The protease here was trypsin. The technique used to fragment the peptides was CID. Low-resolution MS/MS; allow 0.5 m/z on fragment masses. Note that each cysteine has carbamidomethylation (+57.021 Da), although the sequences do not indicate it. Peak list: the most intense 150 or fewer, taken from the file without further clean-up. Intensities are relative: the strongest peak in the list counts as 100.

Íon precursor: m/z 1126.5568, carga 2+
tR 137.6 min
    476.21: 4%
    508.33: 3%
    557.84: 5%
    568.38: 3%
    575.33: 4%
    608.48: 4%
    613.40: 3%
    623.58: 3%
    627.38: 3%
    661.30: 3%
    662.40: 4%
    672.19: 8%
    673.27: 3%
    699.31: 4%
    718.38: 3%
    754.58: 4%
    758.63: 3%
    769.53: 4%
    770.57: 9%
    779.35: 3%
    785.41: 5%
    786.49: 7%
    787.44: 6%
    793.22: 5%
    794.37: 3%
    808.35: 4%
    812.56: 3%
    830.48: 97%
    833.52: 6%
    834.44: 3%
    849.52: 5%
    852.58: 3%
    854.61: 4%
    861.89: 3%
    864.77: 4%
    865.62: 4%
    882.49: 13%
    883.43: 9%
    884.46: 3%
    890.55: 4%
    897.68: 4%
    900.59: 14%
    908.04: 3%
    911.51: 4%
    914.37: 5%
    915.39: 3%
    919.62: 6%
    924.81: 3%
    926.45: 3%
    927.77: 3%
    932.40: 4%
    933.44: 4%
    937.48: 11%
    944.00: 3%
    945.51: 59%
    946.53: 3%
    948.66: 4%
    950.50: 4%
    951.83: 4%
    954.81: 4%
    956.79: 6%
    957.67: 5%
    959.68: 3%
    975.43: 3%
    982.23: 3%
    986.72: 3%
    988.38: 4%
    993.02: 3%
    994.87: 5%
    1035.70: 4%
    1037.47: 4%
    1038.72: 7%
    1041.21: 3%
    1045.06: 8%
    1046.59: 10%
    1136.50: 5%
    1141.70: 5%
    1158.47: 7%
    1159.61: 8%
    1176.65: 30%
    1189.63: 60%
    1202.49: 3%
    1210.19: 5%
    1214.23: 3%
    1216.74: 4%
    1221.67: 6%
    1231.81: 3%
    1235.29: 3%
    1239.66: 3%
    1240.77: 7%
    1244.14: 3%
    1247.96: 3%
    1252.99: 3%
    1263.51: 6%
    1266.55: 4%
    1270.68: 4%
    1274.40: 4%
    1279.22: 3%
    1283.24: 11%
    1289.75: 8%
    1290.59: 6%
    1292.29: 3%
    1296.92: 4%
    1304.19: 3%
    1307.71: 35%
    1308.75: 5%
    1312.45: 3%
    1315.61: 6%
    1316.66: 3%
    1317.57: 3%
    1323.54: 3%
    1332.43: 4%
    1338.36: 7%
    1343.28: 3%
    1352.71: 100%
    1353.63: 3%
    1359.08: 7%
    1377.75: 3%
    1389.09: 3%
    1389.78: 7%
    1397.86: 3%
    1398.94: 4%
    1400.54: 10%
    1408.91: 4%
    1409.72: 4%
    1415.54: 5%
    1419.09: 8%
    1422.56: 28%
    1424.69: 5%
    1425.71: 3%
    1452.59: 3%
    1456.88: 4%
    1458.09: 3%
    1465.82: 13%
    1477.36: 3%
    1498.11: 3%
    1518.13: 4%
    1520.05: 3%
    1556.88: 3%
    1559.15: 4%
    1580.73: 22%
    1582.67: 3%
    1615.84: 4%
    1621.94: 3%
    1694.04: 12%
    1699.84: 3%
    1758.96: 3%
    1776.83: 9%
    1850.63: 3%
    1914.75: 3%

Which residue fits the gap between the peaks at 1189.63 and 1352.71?
A difference of 163.08 is observed; it matches tyrosine (Y), residue mass 163.06.

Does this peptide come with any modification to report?
No, none.

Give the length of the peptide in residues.
It has 20 residues.

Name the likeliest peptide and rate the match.
  NSDELLDIYIMDPASVMVAR (99%)

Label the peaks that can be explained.
y12 = 1352.71; y8 = 830.48; y11 = 1189.63; y9 = 945.51; b11 = 1307.71; b10 = 1176.65; b12 = 1422.56; y14 = 1580.73; b8 = 900.59; b8-H2O = 882.49; y13 = 1465.82; y15 = 1694.04; b9-NH3 = 1046.59; b16 = 1776.83; b10-NH3 = 1159.61; b11 isotope = 1308.75; y4 = 476.21; y6 = 662.40; y5 = 575.33; y12 isotope = 1353.63; y9 isotope = 946.53

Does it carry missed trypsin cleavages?
There are none.

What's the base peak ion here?
m/z 1352.71 represents y12, namely the last 12 residues (YIMDPASVMVAR), charge 1+.